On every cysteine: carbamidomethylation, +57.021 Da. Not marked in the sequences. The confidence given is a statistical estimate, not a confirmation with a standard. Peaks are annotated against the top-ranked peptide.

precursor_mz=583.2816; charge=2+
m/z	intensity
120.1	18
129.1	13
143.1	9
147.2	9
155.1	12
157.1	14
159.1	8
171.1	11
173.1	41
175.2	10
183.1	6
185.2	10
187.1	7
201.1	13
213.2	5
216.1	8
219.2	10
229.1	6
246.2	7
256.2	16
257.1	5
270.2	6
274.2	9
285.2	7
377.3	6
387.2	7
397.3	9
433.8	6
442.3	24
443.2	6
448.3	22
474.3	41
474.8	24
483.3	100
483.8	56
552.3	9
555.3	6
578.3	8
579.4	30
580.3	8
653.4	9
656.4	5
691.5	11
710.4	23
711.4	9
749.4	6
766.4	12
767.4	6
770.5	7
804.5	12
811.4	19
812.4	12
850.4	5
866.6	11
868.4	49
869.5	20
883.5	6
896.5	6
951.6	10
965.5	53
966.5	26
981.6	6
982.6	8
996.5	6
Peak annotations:
175.2  y1 +R
246.2  y2 +A
377.3  y3 +M
448.3  y4 +A
579.4  y5 +M
710.4  y6 +M
811.4  y7 +T
868.4  y8 +G
965.5  y9 +P
483.3  y9^2
201.1  b2 +SL
157.1  y1-H2O
229.1  y2-NH3
397.3  y7-H2O^2
850.4  y8-H2O
474.3  y9-H2O^2
183.1  b2-H2O
173.1  a2
270.2  a3
580.3  y5 isotope
711.4  y6 isotope
812.4  y7 isotope
869.5  y8 isotope
966.5  y9 isotope
Peptide call: SLPGTMMAMAR
Estimated confidence: confident, 99%
Modified residues: none
Share of listed intensity explained: 56%
Bond coverage: 9 of 10
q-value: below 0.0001

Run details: The sample was sourced from Nitrosopumilus maritimus SCM1. Mid-exponential cells; proteins extracted by modified bead-beating method, trypsin digested; LC-MS/MS on Dionex nanoLC coupled to Thermo Orbitrap Fusion. Sample details: strain: SCM1; material: whole cells; medium: trace metal clean medium with 1 mM ammonia. For digestion, trypsin was used. Spectrometer: Orbitrap Fusion. Fragment tolerance: 0.5 m/z.